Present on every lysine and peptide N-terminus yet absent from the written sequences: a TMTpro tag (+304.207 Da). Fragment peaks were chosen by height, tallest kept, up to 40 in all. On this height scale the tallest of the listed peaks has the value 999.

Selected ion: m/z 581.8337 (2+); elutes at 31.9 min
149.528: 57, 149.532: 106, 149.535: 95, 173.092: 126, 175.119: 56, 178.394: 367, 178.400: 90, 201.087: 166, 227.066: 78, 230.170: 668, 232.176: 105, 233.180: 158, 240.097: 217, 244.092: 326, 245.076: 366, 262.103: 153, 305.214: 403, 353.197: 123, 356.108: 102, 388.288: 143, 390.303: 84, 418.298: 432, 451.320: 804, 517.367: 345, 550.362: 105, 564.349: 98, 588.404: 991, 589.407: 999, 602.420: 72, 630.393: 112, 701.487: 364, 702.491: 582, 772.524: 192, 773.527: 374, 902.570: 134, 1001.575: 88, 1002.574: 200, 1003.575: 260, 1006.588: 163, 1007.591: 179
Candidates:
#1 LVAIAEQD, probability 99%
Monoisotopic mass: 1161.6566 Da
Intensity explained: 35%
Cleavages seen: 6 of 7
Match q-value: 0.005
Observed mass: 1161.653 Da
Order not fixed by the main ion series: Q7-D8
Peak annotations: 244.092 y2-H2O, 245.076 y2-NH3, 262.103 y2, 305.214 whole tag, 390.303 a1, 418.298 b1, 517.367 b2, 588.404 b3, 701.487 b4, 772.524 b5

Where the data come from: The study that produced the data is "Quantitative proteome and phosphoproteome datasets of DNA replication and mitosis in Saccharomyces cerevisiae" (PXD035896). Source species: Saccharomyces cerevisiae. The proteins were cleaved with trypsin. The experiment used HCD for fragmentation.